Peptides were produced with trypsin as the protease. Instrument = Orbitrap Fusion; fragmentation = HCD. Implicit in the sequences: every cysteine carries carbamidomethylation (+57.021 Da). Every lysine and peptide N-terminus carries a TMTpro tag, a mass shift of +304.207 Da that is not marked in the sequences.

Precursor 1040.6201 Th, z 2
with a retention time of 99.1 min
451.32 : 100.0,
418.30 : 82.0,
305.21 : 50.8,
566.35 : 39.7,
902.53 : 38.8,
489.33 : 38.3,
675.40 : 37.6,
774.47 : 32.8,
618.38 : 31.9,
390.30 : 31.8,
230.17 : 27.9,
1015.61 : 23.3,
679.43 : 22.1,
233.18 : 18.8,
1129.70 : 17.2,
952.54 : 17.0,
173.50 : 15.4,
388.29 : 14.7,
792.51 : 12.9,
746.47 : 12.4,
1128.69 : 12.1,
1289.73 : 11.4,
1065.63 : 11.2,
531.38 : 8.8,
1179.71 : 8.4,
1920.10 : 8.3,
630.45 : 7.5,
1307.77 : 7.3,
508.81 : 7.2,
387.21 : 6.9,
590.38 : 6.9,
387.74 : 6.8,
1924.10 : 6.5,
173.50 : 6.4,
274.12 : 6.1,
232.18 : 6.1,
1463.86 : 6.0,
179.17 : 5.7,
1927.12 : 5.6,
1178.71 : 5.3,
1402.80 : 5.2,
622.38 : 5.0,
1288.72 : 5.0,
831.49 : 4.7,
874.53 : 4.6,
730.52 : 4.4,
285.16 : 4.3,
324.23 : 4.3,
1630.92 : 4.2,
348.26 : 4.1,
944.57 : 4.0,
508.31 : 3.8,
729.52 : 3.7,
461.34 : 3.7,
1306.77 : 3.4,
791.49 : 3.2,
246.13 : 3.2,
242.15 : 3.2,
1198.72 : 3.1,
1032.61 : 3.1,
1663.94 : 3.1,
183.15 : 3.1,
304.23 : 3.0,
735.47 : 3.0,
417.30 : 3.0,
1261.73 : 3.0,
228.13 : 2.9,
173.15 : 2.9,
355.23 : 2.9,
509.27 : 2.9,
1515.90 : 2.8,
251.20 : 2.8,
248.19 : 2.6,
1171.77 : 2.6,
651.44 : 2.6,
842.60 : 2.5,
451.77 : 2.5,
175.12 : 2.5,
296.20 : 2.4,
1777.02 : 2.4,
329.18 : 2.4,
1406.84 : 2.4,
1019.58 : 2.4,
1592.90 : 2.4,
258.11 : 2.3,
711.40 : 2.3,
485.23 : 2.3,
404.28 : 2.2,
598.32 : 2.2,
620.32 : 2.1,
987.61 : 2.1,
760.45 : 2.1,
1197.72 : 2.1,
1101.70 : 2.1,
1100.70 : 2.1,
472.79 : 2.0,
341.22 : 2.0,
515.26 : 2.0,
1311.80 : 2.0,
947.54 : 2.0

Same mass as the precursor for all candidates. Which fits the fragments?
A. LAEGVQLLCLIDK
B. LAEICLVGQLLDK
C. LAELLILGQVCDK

Option: A; peptide: LAEGVQLLCLIDK. The b and y ion matches total 17 for A, 9 for B and 6 for C.

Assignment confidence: 99%
Identified fragments: 451.32 [y1], 566.35 [y2], 679.43 [y3], 792.51 [y4], 952.54 [y5], 1065.63 [y6], 1178.71 [y7], 1306.77 [y8], 418.30 [b1], 489.33 [b2], 618.38 [b3], 675.40 [b4], 774.47 [b5], 902.53 [b6], 1015.61 [b7], 1128.69 [b8], 1288.72 [b9], 390.30 [a1], 461.34 [a2], 590.38 [a3], 746.47 [a5], 874.53 [a6], 987.61 [a7], 1100.70 [a8], 228.13 [int. VQ], 242.15 [int. QL], 246.13 [int. LC-CO], 258.11 [int. AEG], 274.12 [int. LC], 285.16 [int. GVQ], 341.22 [int. VQL], 355.23 [int. QLL], 387.21 [int. LLC], 515.26 [int. QLLC], 305.21 [whole tag], 1101.70 [a8 iso1]